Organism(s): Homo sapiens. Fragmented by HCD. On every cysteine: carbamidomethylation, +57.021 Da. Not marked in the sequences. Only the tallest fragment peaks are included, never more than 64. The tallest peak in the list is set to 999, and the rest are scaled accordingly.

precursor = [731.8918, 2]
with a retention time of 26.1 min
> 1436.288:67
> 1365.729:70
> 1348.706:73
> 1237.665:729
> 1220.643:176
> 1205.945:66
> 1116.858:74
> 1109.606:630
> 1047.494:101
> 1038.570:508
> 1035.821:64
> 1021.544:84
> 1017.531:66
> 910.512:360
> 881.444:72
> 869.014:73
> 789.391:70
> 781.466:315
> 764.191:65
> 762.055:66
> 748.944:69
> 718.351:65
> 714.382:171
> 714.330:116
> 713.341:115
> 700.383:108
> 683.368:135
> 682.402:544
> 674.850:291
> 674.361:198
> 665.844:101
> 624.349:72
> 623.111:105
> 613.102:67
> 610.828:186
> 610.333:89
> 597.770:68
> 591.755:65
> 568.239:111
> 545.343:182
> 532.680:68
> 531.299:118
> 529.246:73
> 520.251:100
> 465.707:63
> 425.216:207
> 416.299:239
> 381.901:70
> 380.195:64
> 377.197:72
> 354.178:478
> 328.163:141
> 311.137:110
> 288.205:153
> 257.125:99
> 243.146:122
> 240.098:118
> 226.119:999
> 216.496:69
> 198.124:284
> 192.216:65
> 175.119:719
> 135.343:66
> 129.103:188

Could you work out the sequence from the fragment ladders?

In neutral form, the 2+ precursor at m/z 731.8918 has a mass of 1461.769 Da.

y ladder, starting at 19.018 for water plus a proton, read from the C-terminus:
y1 175.119: +156.101 = R
y2 288.205: +113.086 = L/I
y3 416.299: +128.094 = K
y4 545.343: +129.044 = E
y5 682.402: +137.059 = H
y6 781.466: +99.064 = V
y7 910.512: +129.046 = E
y8 1038.570: +128.058 = Q
y9 1109.606: +71.036 = A
y10 1237.665: +128.059 = Q
y11 1365.729: +128.064 = Q
Remaining mass between the last y ion and MH+: 97.05 = P

b ions in order from the N-terminus, measured from a proton (1.007):
b2 226.119: +225.112 = a gap consistent with P + Q
b3 354.178: +128.059 = Q
b4 425.216: +71.038 = A
b? 1047.494: +622.278 = a gap, not read here
Subtract the last b ion from the whole peptide (MH+, less water): 397.27 = a gap, not read here

Sequence matched: PQQAQEVHEKLR (theoretical mass 1461.769 Da). Telling L from I takes more than these masses.

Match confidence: 0.99
Ions assigned:
m/z 175.119: y1+
m/z 288.205: y2+
m/z 416.299: y3+
m/z 545.343: y4+
m/z 682.402: y5+
m/z 781.466: y6+
m/z 910.512: y7+
m/z 1038.570: y8+
m/z 1109.606: y9+
m/z 1237.665: y10+
m/z 1365.729: y11+
m/z 683.368: y11++
m/z 226.119: b2+
m/z 354.178: b3+
m/z 425.216: b4+
m/z 1047.494: b9+
m/z 1021.544: y8-NH3+
m/z 1220.643: y10-NH3+
m/z 610.333: y10-H2O++
m/z 610.828: y10-NH3++
m/z 1348.706: y11-NH3+
m/z 674.361: y11-H2O++
m/z 674.850: y11-NH3++
m/z 198.124: a2+
m/z 257.125: internal QQ
m/z 328.163: internal QQA